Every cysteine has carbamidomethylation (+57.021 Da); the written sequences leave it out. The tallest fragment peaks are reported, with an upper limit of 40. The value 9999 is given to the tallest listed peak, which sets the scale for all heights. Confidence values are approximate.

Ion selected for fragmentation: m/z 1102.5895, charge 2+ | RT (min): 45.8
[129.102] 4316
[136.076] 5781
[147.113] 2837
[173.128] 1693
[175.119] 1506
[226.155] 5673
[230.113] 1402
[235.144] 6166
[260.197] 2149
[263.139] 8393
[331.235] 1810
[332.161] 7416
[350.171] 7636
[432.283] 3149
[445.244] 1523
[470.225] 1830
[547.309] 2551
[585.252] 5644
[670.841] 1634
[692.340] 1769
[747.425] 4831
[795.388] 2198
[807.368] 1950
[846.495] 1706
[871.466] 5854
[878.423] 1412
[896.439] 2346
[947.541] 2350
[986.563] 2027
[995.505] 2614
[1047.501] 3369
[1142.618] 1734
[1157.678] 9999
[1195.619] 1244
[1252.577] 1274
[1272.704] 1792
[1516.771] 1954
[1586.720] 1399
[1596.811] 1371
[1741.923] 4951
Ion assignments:
  147.113 y1 +K
  260.197 y2 +I
  331.235 y3 +A
  432.283 y4 +T
  547.309 y5 +D
  747.425 y7 +SL
  846.495 y8 +V
  947.541 y9 +T
  1157.678 y11 +PL
  1272.704 y12 +D
  1516.771 y14 +DE
  1741.923 y16 +PK
  871.466 y16++
  263.139 b2 +YV
  350.171 b3 +S
  1047.501 b9
  129.102 y1-H2O
  332.161 b3-H2O
  445.244 b4-H2O
  670.841 b12-H2O++
  235.144 a2
  226.155 PK internal
  470.225 PKDE internal
  585.252 PKDED internal
  136.076 immonium Y
Ranked matches:
1) YVSLPKDEDPLTVSLDTAIK | 99%
Chemical formula: C99H162N22O34; Theoretical neutral mass: 2203.1624 Da; Matched intensity: 80%; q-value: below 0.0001; Species: Prevotella intermedia; Precursor neutral mass: 2203.164 Da; Order taken from the database: Y1-V2, P5-K6, D7-E8, P10-L11, S14-L15

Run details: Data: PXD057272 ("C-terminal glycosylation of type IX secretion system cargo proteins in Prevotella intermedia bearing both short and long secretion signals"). Organism of origin: Prevotella intermedia ATCC 25611 = DSM 20706. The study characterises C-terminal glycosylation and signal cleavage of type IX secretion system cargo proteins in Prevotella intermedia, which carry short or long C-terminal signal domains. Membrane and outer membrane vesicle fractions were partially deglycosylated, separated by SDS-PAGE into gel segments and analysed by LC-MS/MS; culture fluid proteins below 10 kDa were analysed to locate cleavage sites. Recorded for this sample: strain: ATCC 25611; medium: brain-heart infusion and tryptic soy broth with hemin, vitamin K and cysteine; time: 24 h growth. The digestion used trypsin. For these measurements the instrument was Orbitrap Fusion Lumos.